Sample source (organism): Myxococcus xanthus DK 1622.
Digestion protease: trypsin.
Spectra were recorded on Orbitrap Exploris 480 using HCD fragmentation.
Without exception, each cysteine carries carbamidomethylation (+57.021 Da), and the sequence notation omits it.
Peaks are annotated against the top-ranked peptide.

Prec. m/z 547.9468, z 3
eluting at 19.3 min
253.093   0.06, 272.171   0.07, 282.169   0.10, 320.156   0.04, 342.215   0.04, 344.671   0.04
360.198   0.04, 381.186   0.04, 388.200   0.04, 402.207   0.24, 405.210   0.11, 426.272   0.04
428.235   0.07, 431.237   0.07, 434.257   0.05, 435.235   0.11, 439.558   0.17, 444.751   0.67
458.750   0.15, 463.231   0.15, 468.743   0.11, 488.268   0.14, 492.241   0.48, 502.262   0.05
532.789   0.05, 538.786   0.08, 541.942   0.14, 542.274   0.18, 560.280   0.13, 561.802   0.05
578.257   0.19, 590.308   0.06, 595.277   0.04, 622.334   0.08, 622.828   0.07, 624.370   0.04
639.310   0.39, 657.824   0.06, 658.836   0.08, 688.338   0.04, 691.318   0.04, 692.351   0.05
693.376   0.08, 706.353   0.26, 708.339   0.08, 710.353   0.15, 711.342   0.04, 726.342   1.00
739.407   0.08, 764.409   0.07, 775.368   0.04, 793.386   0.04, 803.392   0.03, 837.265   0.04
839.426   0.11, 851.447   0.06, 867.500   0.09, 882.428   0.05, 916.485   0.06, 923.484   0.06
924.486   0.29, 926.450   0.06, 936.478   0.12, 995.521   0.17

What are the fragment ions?
y3 +TER = 405.21 | y4 +S = 492.24 | y5 +F = 639.31 | y5(2+) = 320.16 | y6 +S = 726.34 | y7 +I = 839.43 | y8 +P = 936.48 | y8(2+) = 468.74 | y9(2+) +K = 532.79 | y10(2+) +D = 590.31 | y11(2+) +H = 658.84 | y11(3+) = 439.56 | b4 = 463.23 | b5 +D = 578.26 | b6 +K = 706.35 | b7(2+) +P = 402.21 | b8 +I = 916.49 | b8(2+) = 458.75 | b9(2+) +S = 502.26 | y6-H2O = 708.34 | b6-H2O = 688.34 | b6-H2O(2+) = 344.67 | a4 = 435.24 | prec-H2O(3+) = 541.94 | prec-NH3(3+) = 542.27 | int. HD = 253.09 | int. HDK = 381.19 | int. KPIS = 426.27

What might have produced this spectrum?
(-17.03)-QTLHDKPISFSTER - 0.99